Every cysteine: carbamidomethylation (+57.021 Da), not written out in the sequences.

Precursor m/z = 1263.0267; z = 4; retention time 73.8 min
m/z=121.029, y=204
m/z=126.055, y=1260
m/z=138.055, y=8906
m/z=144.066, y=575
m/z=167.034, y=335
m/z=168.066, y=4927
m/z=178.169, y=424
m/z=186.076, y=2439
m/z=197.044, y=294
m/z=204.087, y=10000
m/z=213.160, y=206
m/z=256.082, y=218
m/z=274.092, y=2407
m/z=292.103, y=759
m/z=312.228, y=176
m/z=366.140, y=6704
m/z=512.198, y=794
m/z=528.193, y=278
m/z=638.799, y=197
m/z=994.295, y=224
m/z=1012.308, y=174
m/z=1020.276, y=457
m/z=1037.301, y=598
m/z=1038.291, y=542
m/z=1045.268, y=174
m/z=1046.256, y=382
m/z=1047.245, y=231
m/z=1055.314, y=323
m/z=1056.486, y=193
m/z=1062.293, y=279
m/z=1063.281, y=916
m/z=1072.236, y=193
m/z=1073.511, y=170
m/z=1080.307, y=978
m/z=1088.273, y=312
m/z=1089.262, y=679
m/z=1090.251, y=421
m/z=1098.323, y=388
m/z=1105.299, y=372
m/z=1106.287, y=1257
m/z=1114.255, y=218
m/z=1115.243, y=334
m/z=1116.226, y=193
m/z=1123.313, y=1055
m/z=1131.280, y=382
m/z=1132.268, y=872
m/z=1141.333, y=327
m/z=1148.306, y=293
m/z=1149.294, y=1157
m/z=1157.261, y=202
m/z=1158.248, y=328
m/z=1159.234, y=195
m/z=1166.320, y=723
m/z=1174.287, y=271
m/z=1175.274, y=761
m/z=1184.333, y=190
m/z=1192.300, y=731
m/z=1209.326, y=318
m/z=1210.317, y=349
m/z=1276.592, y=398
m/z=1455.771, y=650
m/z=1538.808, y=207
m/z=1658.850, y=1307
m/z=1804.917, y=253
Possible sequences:
#1 VLVAPPSEEANTTK with an N-glycan of about 3592 Da, composition not settled, taking the precursor as the M+1 isotope peak [probable, 90%]
Measured neutral mass: 5048.078 Da
Assigned peaks:
m/z=121.029, y=204, assignment=?
m/z=126.055, y=1260, assignment=?
m/z=138.055, y=8906, assignment=HexNAc fragment oxonium
m/z=144.066, y=575, assignment=HexNAc fragment oxonium
m/z=167.034, y=335, assignment=?
m/z=168.066, y=4927, assignment=HexNAc-2H2O oxonium
m/z=178.169, y=424, assignment=?
m/z=186.076, y=2439, assignment=HexNAc-H2O oxonium
m/z=197.044, y=294, assignment=?
m/z=204.087, y=10000, assignment=HexNAc oxonium
m/z=213.160, y=206, assignment=b2
m/z=256.082, y=218, assignment=?
m/z=274.092, y=2407, assignment=NeuAc-H2O oxonium
m/z=292.103, y=759, assignment=NeuAc oxonium
m/z=312.228, y=176, assignment=b3
m/z=366.140, y=6704, assignment=HexHexNAc oxonium
m/z=512.198, y=794, assignment=HexHexNAcFuc oxonium
m/z=528.193, y=278, assignment=Hex2HexNAc oxonium
m/z=638.799, y=197, assignment=?
m/z=994.295, y=224, assignment=?
m/z=1012.308, y=174, assignment=?
m/z=1020.276, y=457, assignment=?
m/z=1037.301, y=598, assignment=?
m/z=1038.291, y=542, assignment=?
m/z=1045.268, y=174, assignment=?
m/z=1046.256, y=382, assignment=?
m/z=1047.245, y=231, assignment=?
m/z=1055.314, y=323, assignment=?
m/z=1056.486, y=193, assignment=y10-NH3
m/z=1062.293, y=279, assignment=?
m/z=1063.281, y=916, assignment=?
m/z=1072.236, y=193, assignment=?
m/z=1073.511, y=170, assignment=y10
m/z=1080.307, y=978, assignment=?
m/z=1088.273, y=312, assignment=?
m/z=1089.262, y=679, assignment=?
m/z=1090.251, y=421, assignment=?
m/z=1098.323, y=388, assignment=?
m/z=1105.299, y=372, assignment=?
m/z=1106.287, y=1257, assignment=?
m/z=1114.255, y=218, assignment=?
m/z=1115.243, y=334, assignment=?
m/z=1116.226, y=193, assignment=?
m/z=1123.313, y=1055, assignment=?
m/z=1131.280, y=382, assignment=?
m/z=1132.268, y=872, assignment=?
m/z=1141.333, y=327, assignment=?
m/z=1148.306, y=293, assignment=?
m/z=1149.294, y=1157, assignment=?
m/z=1157.261, y=202, assignment=?
m/z=1158.248, y=328, assignment=?
m/z=1159.234, y=195, assignment=?
m/z=1166.320, y=723, assignment=?
m/z=1174.287, y=271, assignment=?
m/z=1175.274, y=761, assignment=?
m/z=1184.333, y=190, assignment=?
m/z=1192.300, y=731, assignment=?
m/z=1209.326, y=318, assignment=?
m/z=1210.317, y=349, assignment=?
m/z=1276.592, y=398, assignment=?
m/z=1455.771, y=650, assignment=Y0
m/z=1538.808, y=207, assignment=?
m/z=1658.850, y=1307, assignment=Y1
m/z=1804.917, y=253, assignment=Y1+Fuc

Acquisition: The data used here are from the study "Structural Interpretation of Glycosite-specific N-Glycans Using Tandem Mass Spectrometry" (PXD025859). The sample: organism: Mus musculus; material: brain; treatment: untreated; extract: C18 desalting, MAX then HILIC glycopeptide enrichment. The digesting enzyme was trypsin. Fragment spectra were generated by HCD and measured on Orbitrap Fusion Lumos.